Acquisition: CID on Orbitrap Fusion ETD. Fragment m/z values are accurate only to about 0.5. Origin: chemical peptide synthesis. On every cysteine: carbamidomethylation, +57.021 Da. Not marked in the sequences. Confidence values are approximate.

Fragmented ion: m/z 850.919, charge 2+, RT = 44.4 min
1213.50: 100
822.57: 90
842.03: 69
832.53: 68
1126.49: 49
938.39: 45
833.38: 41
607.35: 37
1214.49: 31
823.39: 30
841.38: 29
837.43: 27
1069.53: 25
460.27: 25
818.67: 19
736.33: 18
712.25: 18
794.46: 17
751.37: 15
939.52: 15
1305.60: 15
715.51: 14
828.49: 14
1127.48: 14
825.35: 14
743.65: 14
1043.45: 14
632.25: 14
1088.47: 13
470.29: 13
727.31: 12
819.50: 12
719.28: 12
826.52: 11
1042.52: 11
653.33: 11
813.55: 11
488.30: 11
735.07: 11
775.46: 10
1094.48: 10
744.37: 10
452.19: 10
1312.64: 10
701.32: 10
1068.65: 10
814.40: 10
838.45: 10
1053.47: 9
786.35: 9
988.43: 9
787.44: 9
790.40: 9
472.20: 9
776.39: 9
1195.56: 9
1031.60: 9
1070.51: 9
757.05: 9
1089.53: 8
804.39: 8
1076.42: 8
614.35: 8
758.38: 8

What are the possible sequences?
ITSSVSGMTTEFWVR
Assignment confidence: 0.99
Runners-up: none in contention

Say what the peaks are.
y3 at 460.27; y4 at 607.35; y5 at 736.33; y6 at 837.43; y7 at 938.39; y8 at 1069.53; y9 at 1126.49; y10 at 1213.50; y11 at 1312.64; y14²⁺ at 794.46; b5 at 488.30; b7 at 632.25; b11 at 1094.48; y10-H2O at 1195.56; b5-H2O at 470.29; b7-H2O at 614.35; b11-H2O at 1076.42; prec-H2O²⁺ at 842.03; y6 isotope at 838.45; y7 isotope at 939.52; y8 isotope at 1070.51; y9 isotope at 1127.48; y10 isotope at 1214.49

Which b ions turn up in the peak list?
b5, b7 and b11.

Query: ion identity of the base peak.
Identity of m/z 1213.50: y10 - the last 10 residues (SGMTTEFWVR), charge 1+.

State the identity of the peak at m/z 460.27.
At m/z 460.27: y3, corresponding to the last 3 residues (WVR), charge 1+.